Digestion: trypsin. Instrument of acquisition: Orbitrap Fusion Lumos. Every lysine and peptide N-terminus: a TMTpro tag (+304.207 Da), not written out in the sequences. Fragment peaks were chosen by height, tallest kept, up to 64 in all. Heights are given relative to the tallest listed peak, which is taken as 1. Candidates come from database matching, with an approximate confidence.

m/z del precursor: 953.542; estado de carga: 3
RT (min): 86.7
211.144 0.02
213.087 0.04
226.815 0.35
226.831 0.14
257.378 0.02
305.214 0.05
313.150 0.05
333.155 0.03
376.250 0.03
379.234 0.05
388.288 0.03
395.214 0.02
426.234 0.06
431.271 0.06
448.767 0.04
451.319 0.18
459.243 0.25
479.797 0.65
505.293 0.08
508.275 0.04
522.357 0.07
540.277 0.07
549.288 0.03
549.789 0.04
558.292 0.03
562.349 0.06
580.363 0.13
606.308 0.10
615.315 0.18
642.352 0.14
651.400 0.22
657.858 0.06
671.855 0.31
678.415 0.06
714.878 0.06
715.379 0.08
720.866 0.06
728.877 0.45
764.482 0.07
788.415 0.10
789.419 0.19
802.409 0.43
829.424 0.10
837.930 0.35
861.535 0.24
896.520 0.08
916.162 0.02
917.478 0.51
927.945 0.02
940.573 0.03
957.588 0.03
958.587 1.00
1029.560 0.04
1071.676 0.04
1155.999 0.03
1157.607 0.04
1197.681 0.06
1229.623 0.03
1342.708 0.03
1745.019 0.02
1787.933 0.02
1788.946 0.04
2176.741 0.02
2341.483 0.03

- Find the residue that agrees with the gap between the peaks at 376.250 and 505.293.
  Between the peaks lies a gap of 129.043, matching glutamate (E), for which the residue mass is 129.043.

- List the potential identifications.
  AEHFQPTNINFALLPPLAEK
P(correct): 99%
Competing matches: none close

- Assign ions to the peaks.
  211.144 LP internal; 305.214 tag ion; 313.150 PTN internal; 333.155 NFA internal; 376.250 b1; 379.234 PPLA internal; 395.214 b4^2+; 426.234 PTNI internal; 431.271 y5^2+; 451.319 y1; 459.243 b5^2+; 479.797 y6^2+; 505.293 b2; 508.275 PPLAE internal; 540.277 PTNIN internal; 549.288 b7-18^2+; 549.789 b7-18^2+ 13C; 558.292 b7^2+; 562.349 y2-18; 580.363 y2; 606.308 b8-18^2+; 615.315 b8^2+; 642.352 b3; 651.400 y3; 671.855 b9^2+; 728.877 b10^2+; 764.482 y4; 789.419 b4; 802.409 b11^2+; 829.424 b12-17^2+; 837.930 b12^2+; 861.535 y5; 917.478 b5; 940.573 y6-18; 958.587 y6; 1071.676 y7; 1229.623 b8; 1342.708 b9; 1787.933 b13; 1788.946 b13 13C

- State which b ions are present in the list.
  b1, b2, b3, b4, b5, b7, b8, b9, b10, b11, b12 and b13.

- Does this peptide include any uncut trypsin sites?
  Zero missed sites.

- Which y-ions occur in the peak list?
  y1, y2, y3, y4, y5, y6 and y7.

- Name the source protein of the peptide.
  Methylenetetrahydrofolate--tRNA-(uracil-5-)-methyltransferase TrmFO (trmFO, Q6MHW5), residues 397 to 416.